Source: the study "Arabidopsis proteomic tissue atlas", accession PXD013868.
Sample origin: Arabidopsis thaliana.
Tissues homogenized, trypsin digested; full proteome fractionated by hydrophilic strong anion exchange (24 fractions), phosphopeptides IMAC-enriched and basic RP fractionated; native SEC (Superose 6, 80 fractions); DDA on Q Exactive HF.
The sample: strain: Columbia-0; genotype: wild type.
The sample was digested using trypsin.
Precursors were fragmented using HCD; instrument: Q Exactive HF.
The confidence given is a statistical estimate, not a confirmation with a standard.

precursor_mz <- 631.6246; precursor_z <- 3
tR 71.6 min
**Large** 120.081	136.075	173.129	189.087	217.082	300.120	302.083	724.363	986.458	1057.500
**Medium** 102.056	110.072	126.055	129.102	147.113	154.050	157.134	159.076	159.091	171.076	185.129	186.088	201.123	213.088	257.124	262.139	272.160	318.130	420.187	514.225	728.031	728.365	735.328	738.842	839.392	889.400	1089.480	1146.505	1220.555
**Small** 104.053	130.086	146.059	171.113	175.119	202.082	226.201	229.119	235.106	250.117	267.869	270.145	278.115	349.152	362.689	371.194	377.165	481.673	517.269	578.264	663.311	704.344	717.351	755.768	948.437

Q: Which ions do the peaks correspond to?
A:
147.113: y1
262.139: y2
377.165: y3
189.087: y3 2+
514.225: y4
724.363: y6
362.689: y6 2+
839.392: y7
986.458: y8
1057.500: y9
1220.555: y10
738.842: y13 2+
217.082: b2
318.130: b3
129.102: y1-H2O
130.086: y1-NH3
300.120: b3-H2O
889.400: b9-H2O
171.113: internal-VA
173.129: internal-TV-CO
186.088: internal-AN
201.123: internal-TV
213.088: internal-DP
235.106: internal-YA
250.117: internal-NY-CO
257.124: internal-AAN
272.160: internal-TVA
278.115: internal-NY
349.152: internal-ANY
420.187: internal-AANY
102.056: imm(E)
110.072: imm(H)
120.081: imm(F)
136.075: imm(Y)

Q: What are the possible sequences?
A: SETVAANYAFDPLHDDK
Posterior probability: 99%